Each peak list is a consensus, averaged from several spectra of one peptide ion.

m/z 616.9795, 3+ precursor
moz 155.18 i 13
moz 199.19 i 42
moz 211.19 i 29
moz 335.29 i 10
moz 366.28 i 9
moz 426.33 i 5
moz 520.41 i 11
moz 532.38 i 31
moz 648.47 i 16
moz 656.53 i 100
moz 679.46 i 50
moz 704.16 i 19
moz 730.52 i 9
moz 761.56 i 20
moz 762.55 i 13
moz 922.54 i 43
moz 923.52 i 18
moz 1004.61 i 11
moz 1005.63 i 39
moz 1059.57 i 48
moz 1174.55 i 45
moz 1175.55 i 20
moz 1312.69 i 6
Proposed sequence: TPILLHDHNEFLEDR, probability 0.99
Modified residues: none
Molecular formula: C82H125N23O26
Monoisotopic mass: 1847.9166 Da
Residues the ladder does not order: T1-P2, N9-E10, L12-R15
Fragment ions: 199.19 is b2, 520.41 is b5-H2O, 532.38 is y4, 656.53 is y10^2+, 679.46 is y5, 704.16 is y11-H2O^2+, 922.54 is y7, 923.52 is y7 M+1, 1059.57 is y8, 1174.55 is y9, 1175.55 is y9 M+1

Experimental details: Species of origin: Zea mays. Ions fragmented via HCD. Fragments were measured at unit resolution, so match them within 0.5 m/z.